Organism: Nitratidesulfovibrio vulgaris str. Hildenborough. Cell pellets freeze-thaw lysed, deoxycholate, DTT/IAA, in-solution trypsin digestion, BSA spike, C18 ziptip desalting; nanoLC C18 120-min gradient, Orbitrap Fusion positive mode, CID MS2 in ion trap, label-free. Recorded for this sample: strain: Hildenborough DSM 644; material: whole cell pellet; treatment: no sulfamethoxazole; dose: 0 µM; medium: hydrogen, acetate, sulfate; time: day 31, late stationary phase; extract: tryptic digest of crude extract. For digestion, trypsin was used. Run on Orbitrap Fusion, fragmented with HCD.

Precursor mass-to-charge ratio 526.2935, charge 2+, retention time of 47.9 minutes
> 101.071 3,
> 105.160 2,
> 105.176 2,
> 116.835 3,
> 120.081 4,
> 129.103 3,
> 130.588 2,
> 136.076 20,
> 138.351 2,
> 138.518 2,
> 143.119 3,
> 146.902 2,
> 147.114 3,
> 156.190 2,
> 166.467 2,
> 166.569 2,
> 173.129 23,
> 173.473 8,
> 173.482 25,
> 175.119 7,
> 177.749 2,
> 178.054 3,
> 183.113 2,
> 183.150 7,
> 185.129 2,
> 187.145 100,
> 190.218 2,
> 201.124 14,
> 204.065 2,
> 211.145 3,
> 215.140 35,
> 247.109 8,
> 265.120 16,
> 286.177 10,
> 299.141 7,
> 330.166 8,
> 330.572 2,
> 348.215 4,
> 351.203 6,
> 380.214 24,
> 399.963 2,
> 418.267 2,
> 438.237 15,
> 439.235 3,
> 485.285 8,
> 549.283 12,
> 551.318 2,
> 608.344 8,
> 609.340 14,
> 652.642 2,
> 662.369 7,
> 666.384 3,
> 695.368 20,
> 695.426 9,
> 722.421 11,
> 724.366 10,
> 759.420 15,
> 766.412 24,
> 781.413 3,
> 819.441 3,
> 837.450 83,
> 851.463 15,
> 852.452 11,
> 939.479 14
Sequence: TLAASGISGFK
How sure: confident
Calculated mass: 1050.5710 Da | Matched intensity: 44% | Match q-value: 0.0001 | Protein match: Enoyl-[acyl-carrier-protein] reductase [NADH] (fabI, Q72DY5) | Position in protein: 192-202 | Stretches of unproven order: T1-L2, A4-S5, G9-F10
Fragment matches:
> 101.071 3 [unknown],
> 105.160 2 [unknown],
> 105.176 2 [unknown],
> 116.835 3 [unknown],
> 120.081 4 [imm F],
> 129.103 3 [y1-H2O+],
> 130.588 2 [unknown],
> 136.076 20 [unknown],
> 138.351 2 [unknown],
> 138.518 2 [unknown],
> 143.119 3 [unknown],
> 146.902 2 [unknown],
> 147.114 3 [y1+],
> 156.190 2 [unknown],
> 166.467 2 [unknown],
> 166.569 2 [unknown],
> 173.129 23 [unknown],
> 173.473 8 [unknown],
> 173.482 25 [unknown],
> 175.119 7 [unknown],
> 177.749 2 [unknown],
> 178.054 3 [unknown],
> 183.113 2 [unknown],
> 183.150 7 [unknown],
> 185.129 2 [internal-LA],
> 187.145 100 [a2+],
> 190.218 2 [unknown],
> 201.124 14 [unknown],
> 204.065 2 [unknown],
> 211.145 3 [unknown],
> 215.140 35 [b2+],
> 247.109 8 [unknown],
> 265.120 16 [unknown],
> 286.177 10 [b3+],
> 299.141 7 [unknown],
> 330.166 8 [unknown],
> 330.572 2 [unknown],
> 348.215 4 [unknown],
> 351.203 6 [y3+],
> 380.214 24 [unknown],
> 399.963 2 [unknown],
> 418.267 2 [unknown],
> 438.237 15 [y4+],
> 439.235 3 [unknown],
> 485.285 8 [unknown],
> 549.283 12 [unknown],
> 551.318 2 [y5+],
> 608.344 8 [y6+],
> 609.340 14 [unknown],
> 652.642 2 [unknown],
> 662.369 7 [unknown],
> 666.384 3 [unknown],
> 695.368 20 [unknown],
> 695.426 9 [unknown],
> 722.421 11 [unknown],
> 724.366 10 [unknown],
> 759.420 15 [unknown],
> 766.412 24 [y8+],
> 781.413 3 [unknown],
> 819.441 3 [y9-H2O+],
> 837.450 83 [y9+],
> 851.463 15 [unknown],
> 852.452 11 [unknown],
> 939.479 14 [unknown]
Apparently also in the isolation window: LSADTFSLAK [z=2] - b2+ 201.124, y4+ 418.267, y6+ 666.384, y7+ 781.413, y8+ 852.452, y9+ 939.479